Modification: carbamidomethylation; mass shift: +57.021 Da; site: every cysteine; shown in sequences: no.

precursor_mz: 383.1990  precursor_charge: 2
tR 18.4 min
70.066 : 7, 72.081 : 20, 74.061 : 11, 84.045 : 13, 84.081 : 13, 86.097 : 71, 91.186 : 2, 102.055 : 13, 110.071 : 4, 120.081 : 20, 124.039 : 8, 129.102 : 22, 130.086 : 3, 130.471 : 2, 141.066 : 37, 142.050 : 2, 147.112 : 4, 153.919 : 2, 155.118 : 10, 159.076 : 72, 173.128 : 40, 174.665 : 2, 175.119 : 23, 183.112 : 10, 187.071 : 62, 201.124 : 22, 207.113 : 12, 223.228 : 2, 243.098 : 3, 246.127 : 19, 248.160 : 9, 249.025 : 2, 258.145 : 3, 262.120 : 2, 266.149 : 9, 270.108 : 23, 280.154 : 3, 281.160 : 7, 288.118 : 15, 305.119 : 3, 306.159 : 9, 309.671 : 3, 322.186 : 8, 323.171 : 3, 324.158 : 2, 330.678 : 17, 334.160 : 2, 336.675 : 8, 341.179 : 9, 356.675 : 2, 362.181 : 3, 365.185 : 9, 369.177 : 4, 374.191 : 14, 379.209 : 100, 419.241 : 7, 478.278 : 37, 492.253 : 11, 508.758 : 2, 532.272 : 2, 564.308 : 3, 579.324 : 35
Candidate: GETVGFR
Match confidence: very strong, 99%
Error: +2.3 ppm | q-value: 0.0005 | Source protein: Trifunctional enzyme subunit alpha, mitochondrial (PSYICH_LOCUS4018, A0A9P0CMP8) | Location: 310-316 | Species: Psylliodes chrysocephalus | Measured neutral mass: 764.383 Da
Matched peaks:
175.119: y1 +R
322.186: y2 +F
379.209: y3 +G
478.278: y4 +V
579.324: y5 +T
187.071: b2 +GE
288.118: b3 +T
362.181: y3-17
281.160: y5-18^2+
270.108: b3-18
369.177: b4-18
159.076: a2
374.191: parent-18^2+
173.128: internal-TV-28
183.112: internal-TV-18
201.124: internal-TV
258.145: internal-TVG
72.081: Imm-V
74.061: Imm-T
84.045: Imm-E-18
102.055: Imm-E
120.081: Imm-F

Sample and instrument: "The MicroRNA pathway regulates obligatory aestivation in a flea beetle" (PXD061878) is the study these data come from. The sample under study is from Psylliodes chrysocephalus. The sample: material: whole body, adult females (pool of 4). Protein digestion was performed with trypsin. Spectra were acquired by HCD fragmentation; the instrument was Q Exactive.